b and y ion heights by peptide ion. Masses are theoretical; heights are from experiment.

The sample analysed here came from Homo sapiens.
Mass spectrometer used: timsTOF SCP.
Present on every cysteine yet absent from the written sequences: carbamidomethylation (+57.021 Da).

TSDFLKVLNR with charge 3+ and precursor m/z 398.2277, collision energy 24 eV
'289.1619' '83' (y2)
'304.1139' '66' (b3)
'402.2459' '64' (y3)
'445.2845' '100' (y7(2+))
'501.3144' '9' (y4)
'546.3140' '81' (y9(2+))
'629.4093' '52' (y5)
'742.4934' '9' (y6)

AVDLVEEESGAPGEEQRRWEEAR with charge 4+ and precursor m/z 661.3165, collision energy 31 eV
'246.1561' '49' (y2)
'286.1397' '90' (b3)
'375.1987' '27' (y3)
'399.2238' '55' (b4)
'498.2922' '30' (b5)
'504.2412' '54' (y4)
'627.3348' '85' (b6)
'690.3206' '35' (y5)
'723.3477' '100' (y11(2+))
'807.3926' '26' (y13(2+))
'835.9033' '91' (y14(2+))
'879.4193' '65' (y15(2+))

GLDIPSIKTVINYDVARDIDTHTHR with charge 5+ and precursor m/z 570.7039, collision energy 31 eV
'275.6459' '37' (y4(2+))
'286.1397' '28' (b3)
'312.1779' '37' (y2)
'326.1697' '27' (y5(2+))
'383.6832' '34' (y6(2+))
'399.2238' '29' (b4)
'413.2256' '45' (y3)
'440.2252' '9' (y7(2+))
'463.2713' '32' (b9(2+))
'550.2845' '59' (y4)
'583.3086' '11' (b6)
'611.3078' '38' (y10(2+))
'626.3690' '43' (b12(2+))
'651.3322' '54' (y5)
'660.8420' '100' (y11(2+))
'718.3555' '31' (y12(2+))
'765.4141' '23' (b14(2+))
'766.3591' '36' (y6)
'799.8871' '28' (y13(2+))
'856.9086' '22' (y14(2+))
'879.4431' '25' (y7)
'913.4506' '25' (y15(2+))
'994.4701' '19' (y8)
'1013.5087' '10' (y17(2+))
'1077.5562' '21' (y18(2+))
'1177.6143' '15' (y20(2+))

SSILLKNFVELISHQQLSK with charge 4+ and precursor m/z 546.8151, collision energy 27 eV
'514.3235' '75' (b5)
'591.8275' '59' (y10(2+))
'603.3461' '60' (y5)
'641.3617' '62' (y11(2+))
'714.8959' '100' (y12(2+))
'756.4614' '40' (b7)
'827.4370' '45' (y7)
'892.5069' '36' (y15(2+))
'940.5211' '8' (y8)

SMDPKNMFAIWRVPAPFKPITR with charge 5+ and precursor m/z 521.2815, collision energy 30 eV
'334.1067' '22' (b3)
'389.2507' '23' (y3)
'486.3035' '37' (y4)
'614.3984' '54' (y5)
'673.2974' '23' (b6)
'734.4328' '59' (y12(2+))
'761.4669' '63' (y6)
'804.3379' '51' (b7)
'826.4934' '100' (y14(2+))
'858.5196' '23' (y7)

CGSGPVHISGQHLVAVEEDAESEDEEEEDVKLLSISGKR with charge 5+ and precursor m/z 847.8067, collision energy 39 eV
'305.0914' '8' (b3)
'348.1501' '15' (b7(2+))
'360.2354' '32' (y3)
'362.1129' '12' (b4)
'380.7374' '16' (y7(2+))
'404.6922' '8' (b8(2+))
'437.2794' '11' (y8(2+))
'447.2674' '22' (y4)
'448.2082' '18' (b9(2+))
'459.1656' '15' (b5)
'501.3269' '53' (y9(2+))
'540.7482' '23' (b11(2+))
'558.2341' '8' (b6)
'560.3515' '17' (y5)
'608.3746' '14' (y11(2+))
'609.2776' '39' (b12(2+))
'647.3835' '60' (y6)
'665.8197' '45' (b13(2+))
'672.8959' '18' (y12(2+))
'695.2930' '4' (b7)
'715.3539' '47' (b14(2+))
'737.4172' '26' (y13(2+))
'750.8724' '100' (b15(2+))
'760.4676' '63' (y7)
'800.4067' '74' (b16(2+))
'801.9385' '12' (y14(2+))
'808.3770' '17' (b8)
'864.9279' '45' (b17(2+))
'866.4598' '37' (y15(2+))
'873.5516' '34' (y8)
'895.4091' '16' (b9)
'923.9733' '53' (y16(2+))
'929.4492' '34' (b18(2+))
'986.9627' '41' (b19(2+))
'988.4946' '71' (y17(2+))
'1001.6466' '29' (y9)
'1022.4813' '20' (b20(2+))
'1032.0106' '27' (y18(2+))
'1080.4891' '12' (b11)
'1087.0026' '27' (b21(2+))
'1096.5319' '14' (y19(2+))
'1100.7150' '9' (y10)
'1130.5186' '16' (b22(2+))
'1215.7419' '9' (y11)
'1217.5480' '11' (b12)
'1344.7845' '9' (y12)
'1429.7004' '17' (b14)

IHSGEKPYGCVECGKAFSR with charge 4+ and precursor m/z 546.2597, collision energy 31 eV
'251.1503' '68' (b2)
'262.1510' '49' (y2)
'304.6794' '34' (y5(2+))
'338.1823' '31' (b3)
'375.2007' '30' (b7(2+))
'395.2037' '37' (b4)
'409.2194' '30' (y3)
'413.2054' '76' (y7(2+))
'477.7267' '40' (y8(2+))
'480.2565' '100' (y4)
'527.2609' '58' (y9(2+))
'607.2762' '39' (y10(2+))
'608.3515' '19' (y5)
'614.7926' '39' (b11(2+))
'635.7870' '37' (y11(2+))
'652.3413' '22' (b6)
'665.3729' '40' (y6)
'679.3139' '29' (b12(2+))
'717.3187' '64' (y12(2+))
'749.3940' '30' (b7)
'765.8450' '56' (y13(2+))
'825.4036' '9' (y7)
'829.8925' '21' (y14(2+))
'954.4462' '17' (y8)
'1053.5146' '26' (y9)
'1213.5453' '17' (y10)
'1270.5667' '22' (y11)
'1433.6300' '17' (y12)